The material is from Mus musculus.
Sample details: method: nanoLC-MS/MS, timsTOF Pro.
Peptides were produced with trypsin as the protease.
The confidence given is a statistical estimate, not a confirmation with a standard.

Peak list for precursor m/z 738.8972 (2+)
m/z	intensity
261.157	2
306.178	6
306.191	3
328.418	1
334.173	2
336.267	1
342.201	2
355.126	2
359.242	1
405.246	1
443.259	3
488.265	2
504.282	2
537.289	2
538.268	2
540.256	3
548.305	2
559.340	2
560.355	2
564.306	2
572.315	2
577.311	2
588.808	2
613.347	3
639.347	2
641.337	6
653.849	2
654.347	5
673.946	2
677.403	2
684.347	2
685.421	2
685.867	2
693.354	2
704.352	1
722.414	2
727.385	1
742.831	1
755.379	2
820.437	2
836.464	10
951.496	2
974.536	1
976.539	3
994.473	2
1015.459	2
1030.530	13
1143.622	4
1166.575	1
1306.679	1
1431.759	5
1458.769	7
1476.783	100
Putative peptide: (cam)-LYLGHNYVTAIR 0.85; else anything else 0.15
Modifications: carbamidomethylation on the N-terminus | Monoisotopic mass: 1475.7885 Da | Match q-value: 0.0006 | Protein's organism: Mus musculus | Observed mass: 1475.780 Da | Order not fixed by the main ion series: Y7-T9, A10-R12
Interpreted peaks: 306.178 a2; 334.173 b2; 359.242 y3; 443.259 y4-NH3; 504.282 b4; 572.315 y10++; 613.347 a5; 641.337 b5; 653.849 y11++; 722.414 y6; 727.385 a6; 755.379 b6; 836.464 y7; 1030.530 y9; 1143.622 y10; 1306.679 y11; 1476.783 precursor